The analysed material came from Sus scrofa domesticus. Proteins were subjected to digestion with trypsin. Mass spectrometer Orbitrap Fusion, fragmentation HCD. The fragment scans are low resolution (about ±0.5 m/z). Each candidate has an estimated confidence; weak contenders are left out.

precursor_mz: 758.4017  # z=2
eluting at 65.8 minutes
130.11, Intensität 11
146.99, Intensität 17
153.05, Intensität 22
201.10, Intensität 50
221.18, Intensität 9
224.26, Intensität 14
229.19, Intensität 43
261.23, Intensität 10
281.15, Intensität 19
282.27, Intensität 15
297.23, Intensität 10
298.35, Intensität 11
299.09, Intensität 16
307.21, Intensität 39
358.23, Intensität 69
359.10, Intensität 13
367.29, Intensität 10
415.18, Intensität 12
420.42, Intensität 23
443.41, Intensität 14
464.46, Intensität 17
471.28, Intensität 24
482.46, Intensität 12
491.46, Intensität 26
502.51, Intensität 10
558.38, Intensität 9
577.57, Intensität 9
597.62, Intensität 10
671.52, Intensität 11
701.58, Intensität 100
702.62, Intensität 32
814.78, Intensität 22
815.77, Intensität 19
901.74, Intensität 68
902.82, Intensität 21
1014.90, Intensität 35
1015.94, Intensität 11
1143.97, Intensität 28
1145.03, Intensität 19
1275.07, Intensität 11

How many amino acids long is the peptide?
A total of 14 residues.

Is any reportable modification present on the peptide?
Yes, the peptide is modified: carbamidomethylation on C13.

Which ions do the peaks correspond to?
- 307.21: y2 +C(cam)K
- 420.42: y3 +L
- 491.46: y4 +A
- 701.58: y6 +PI
- 814.78: y7 +L
- 901.74: y8 +S
- 1014.90: y9 +I
- 1143.97: y10 +E
- 1275.07: y11 +M
- 502.51: b5
- 224.26: b3-H2O
- 597.62: b6-H2O
- 902.82: y8 M+1
- 1015.94: y9 M+1
- 1145.03: y10 M+1

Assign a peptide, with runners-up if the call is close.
{"GSPMEISLPIALC(cam)K": "99%"}

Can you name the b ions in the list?
b5.